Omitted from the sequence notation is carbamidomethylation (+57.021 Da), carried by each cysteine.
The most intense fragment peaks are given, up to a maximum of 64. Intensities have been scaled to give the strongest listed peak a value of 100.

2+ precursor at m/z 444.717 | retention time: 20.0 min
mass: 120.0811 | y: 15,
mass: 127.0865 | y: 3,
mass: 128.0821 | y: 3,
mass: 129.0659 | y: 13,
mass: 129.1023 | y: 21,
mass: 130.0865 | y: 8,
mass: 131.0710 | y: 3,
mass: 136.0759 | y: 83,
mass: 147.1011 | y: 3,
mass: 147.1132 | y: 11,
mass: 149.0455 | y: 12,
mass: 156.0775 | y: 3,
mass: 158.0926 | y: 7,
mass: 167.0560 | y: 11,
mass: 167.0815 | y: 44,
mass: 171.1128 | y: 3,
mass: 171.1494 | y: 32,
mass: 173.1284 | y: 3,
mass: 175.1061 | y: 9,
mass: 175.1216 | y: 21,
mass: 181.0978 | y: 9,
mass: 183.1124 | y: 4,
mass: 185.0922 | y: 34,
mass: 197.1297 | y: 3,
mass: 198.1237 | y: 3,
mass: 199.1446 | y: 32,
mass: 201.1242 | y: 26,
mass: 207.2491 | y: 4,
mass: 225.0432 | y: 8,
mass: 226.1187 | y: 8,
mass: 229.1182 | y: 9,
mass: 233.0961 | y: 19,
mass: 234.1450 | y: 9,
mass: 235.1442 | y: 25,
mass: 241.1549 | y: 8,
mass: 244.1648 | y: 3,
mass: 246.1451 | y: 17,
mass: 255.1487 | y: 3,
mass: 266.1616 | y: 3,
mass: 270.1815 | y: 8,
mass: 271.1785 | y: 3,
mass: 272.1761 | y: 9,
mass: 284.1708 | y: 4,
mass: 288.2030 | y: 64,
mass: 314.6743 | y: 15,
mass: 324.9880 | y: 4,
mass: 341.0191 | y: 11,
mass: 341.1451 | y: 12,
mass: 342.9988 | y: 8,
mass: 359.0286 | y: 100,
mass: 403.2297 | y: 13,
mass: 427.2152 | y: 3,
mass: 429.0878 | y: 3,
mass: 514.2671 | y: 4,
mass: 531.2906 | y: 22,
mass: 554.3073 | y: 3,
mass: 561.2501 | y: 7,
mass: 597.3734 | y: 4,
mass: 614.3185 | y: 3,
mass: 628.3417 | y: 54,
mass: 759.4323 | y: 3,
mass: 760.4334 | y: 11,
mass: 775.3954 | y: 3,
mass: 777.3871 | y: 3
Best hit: EMPQDLR
How sure: 0.98
PTMs: none; Chemical formula: C36H61N11O13S; Calculated mass: 887.4171 Da; Cleavages seen: 5 of 6; From protein: Small glutamine-rich tetratricopeptide repeat-containing protein alpha (SGTA, O43765); Location: 70-76; Observed mass: 887.419 Da
Peaks accounted for:
175.12  y1
288.20  y2
403.23  y3
531.29  y4
628.34  y5
314.67  y5++
158.09  y1-NH3
271.18  y2-NH3
514.27  y4-NH3
233.10  a2
341.15  PQD internal

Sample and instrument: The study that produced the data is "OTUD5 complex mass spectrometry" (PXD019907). The sample was taken from Homo sapiens. Sample conditions: strain: Hep3B; material: nuclear extract; genotype: stable Flag-OTUD5 overexpression; treatment: bait: Flag-OTUD5; medium: DMEM with 10% FBS; extract: anti-Flag M2 immunoprecipitation. The peptides come from proteins digested with trypsin. Instrument and fragmentation method: Q Exactive HF, HCD.